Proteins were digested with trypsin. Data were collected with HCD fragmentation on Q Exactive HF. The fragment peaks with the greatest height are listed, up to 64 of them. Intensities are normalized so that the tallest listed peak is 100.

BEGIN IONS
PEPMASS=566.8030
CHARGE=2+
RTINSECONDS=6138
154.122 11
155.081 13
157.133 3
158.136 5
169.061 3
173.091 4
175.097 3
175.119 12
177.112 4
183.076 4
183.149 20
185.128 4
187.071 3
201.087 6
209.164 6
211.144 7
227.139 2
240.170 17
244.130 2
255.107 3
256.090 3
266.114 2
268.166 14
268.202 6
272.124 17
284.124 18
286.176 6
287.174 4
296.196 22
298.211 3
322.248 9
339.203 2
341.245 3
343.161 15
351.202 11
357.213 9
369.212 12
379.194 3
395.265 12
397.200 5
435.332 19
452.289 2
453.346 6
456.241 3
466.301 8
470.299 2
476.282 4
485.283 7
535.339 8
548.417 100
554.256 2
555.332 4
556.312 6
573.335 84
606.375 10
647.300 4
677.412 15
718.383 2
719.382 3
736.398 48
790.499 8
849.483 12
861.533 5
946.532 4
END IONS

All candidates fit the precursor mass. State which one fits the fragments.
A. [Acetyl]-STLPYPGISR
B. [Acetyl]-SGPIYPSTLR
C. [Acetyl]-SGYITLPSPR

Option B.

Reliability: 99%
Ion assignments: 175.119 = y1 +R | 476.282 = y4 +STL | 573.335 = y5 +P | 287.174 = y5^2 | 736.398 = y6 +Y | 849.483 = y7 +I | 946.532 = y8 +P | 187.071 = b2 +[Acetyl]-SG | 284.124 = b3 +P | 556.312 = y5-NH3 | 718.383 = y6-H2O | 169.061 = b2-H2O | 266.114 = b3-H2O | 379.194 = b4-H2O | 268.166 = int. GPI